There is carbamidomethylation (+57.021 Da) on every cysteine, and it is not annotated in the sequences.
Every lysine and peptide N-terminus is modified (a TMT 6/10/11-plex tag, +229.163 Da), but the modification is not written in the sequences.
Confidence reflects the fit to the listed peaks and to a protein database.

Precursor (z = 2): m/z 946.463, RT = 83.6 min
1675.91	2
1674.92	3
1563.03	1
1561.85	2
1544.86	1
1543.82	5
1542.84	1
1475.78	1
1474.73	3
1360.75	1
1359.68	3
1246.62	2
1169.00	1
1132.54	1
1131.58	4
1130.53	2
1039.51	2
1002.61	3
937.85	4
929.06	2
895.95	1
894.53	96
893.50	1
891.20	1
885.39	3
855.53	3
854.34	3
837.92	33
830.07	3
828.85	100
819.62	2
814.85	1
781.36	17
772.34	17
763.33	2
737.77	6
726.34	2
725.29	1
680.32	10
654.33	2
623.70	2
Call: GFGYAEFEDLDSLLS [strong]
Elemental formula: C84[13C]4H127N16[15N]O29; Explained intensity: 2%; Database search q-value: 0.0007; Organism: Homo sapiens; Measured neutral mass: 1890.911 Da; Order not fixed by the main ion series: G1-E6, F7-E8, D9-S15
Fragment assignments: 854.34 = b6; 1130.53 = b8

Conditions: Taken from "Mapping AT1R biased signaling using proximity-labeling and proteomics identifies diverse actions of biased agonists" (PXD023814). Taxonomy: Homo sapiens. Proteolytic enzyme: trypsin. Dissociation method: CID. Fragment tolerance: 0.5 m/z.